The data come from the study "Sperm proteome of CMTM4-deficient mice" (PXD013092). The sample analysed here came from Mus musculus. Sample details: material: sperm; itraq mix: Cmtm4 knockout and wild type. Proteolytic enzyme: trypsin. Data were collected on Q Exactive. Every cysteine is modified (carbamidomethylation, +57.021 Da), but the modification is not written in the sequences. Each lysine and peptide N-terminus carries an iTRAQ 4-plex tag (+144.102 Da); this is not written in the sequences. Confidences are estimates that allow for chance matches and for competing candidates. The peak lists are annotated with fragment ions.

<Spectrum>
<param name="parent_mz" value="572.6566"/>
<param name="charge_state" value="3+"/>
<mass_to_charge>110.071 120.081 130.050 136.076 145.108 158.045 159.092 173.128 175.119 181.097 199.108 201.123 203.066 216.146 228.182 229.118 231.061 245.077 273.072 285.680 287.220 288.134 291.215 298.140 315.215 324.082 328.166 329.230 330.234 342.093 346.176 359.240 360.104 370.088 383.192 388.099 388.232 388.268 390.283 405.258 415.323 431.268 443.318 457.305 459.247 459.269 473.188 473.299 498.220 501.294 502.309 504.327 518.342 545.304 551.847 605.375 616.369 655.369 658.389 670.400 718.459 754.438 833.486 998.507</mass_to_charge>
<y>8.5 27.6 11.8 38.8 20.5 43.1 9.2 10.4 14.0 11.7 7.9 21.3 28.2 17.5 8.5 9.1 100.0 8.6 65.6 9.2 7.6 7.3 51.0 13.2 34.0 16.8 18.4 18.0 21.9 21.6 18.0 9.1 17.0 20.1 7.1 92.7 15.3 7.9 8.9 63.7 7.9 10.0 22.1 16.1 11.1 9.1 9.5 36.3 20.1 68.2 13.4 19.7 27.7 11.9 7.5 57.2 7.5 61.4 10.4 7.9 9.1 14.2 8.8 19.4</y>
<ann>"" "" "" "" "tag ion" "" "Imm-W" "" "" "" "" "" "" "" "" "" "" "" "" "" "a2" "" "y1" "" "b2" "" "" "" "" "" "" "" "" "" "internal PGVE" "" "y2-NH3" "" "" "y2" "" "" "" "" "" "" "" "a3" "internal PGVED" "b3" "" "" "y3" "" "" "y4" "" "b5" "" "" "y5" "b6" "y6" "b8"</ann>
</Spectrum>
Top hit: GLWPGVEDLSLNK
Match probability: 99%
PTMs: only the fixed ones
Molecular formula: C73[13C]6H126N18[15N]2O22
Calculated mass: 1714.9498 Da
Source protein: Lysophospholipid acyltransferase 5 (Lpcat3, Q91V01)
Residues: 18-30
Measured neutral mass: 1714.948 Da